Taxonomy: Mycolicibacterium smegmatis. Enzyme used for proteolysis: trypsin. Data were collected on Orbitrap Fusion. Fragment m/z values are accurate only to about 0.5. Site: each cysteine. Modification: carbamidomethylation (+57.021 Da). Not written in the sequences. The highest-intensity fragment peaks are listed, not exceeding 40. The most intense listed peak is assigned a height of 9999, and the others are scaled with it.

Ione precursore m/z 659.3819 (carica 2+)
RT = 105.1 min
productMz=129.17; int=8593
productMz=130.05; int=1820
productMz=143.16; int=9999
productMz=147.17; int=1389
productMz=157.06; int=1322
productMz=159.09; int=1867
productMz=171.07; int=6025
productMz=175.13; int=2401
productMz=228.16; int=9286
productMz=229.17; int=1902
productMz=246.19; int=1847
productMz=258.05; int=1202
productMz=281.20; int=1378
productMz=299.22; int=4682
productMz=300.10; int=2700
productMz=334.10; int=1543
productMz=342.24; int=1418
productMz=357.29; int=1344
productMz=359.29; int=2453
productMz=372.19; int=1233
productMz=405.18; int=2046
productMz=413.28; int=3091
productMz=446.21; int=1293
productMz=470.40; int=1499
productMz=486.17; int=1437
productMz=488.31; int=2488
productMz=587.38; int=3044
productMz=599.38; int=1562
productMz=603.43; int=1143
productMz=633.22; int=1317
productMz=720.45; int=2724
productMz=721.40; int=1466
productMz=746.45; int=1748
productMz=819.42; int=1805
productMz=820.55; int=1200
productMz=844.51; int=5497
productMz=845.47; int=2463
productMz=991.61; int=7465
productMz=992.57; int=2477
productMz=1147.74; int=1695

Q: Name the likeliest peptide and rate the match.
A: {"GLGVFWAVELVK": 0.99}

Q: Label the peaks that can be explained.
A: 129.17: y1-H2O, 143.16: a2, 147.17: y1, 159.09: immonium W, 171.07: b2, 228.16: b3, 246.19: y2, 299.22: a4, 342.24: y3-NH3, 359.29: y3, 446.21: a5, 470.40: y4-H2O, 488.31: y4, 587.38: y5, 844.51: y7, 845.47: y7 isotope, 991.61: y8, 992.57: y8 isotope, 1147.74: y10

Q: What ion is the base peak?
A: The signal at m/z 143.16 corresponds to a2, namely the first 2 residues (GL), charge 1+, minus CO.

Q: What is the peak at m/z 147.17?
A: You are looking at y1 at m/z 147.17, which corresponds to the last residue (K), charge 1+.

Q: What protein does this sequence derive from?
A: Adenosylmethionine--8-amino-7-oxononanoate transaminase (MSMEG_2450, A0QV52), residues 379 to 390.

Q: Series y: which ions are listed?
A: y1, y2, y3, y4, y5, y7, y8 and y10.